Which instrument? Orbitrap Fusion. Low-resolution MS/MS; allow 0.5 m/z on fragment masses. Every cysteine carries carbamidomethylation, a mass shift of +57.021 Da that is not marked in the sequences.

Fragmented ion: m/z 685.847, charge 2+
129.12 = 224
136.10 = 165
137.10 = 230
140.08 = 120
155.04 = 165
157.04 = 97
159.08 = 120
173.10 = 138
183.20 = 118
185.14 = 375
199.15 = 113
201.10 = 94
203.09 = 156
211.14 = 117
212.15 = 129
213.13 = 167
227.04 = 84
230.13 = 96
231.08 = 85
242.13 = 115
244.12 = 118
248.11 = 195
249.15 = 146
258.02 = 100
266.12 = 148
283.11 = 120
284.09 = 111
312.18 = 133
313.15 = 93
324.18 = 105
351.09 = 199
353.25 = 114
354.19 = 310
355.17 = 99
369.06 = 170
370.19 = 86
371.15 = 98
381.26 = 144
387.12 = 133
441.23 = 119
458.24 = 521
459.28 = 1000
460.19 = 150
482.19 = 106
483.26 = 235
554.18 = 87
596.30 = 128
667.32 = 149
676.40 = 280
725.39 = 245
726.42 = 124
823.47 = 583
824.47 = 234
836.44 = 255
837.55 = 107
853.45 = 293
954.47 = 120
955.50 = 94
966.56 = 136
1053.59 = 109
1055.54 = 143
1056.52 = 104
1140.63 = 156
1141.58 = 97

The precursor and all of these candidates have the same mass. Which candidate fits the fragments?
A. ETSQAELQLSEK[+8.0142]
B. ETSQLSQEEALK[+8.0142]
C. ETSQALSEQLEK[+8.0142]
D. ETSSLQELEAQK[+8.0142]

(D)

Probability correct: 99%
Explained peaks:
137.10,y1-H2O
155.04,y1
203.09,a2
213.13,b2-H2O
231.08,b2
266.12,y2-NH3
283.11,y2
354.19,y3
355.17,y3 isotope
387.12,b4-H2O
483.26,y4
596.30,y5
725.39,y6
726.42,y6 isotope
836.44,y7-NH3
837.55,y7-NH3 isotope
853.45,y7
966.56,y8
1053.59,y9
1140.63,y10
1141.58,y10 isotope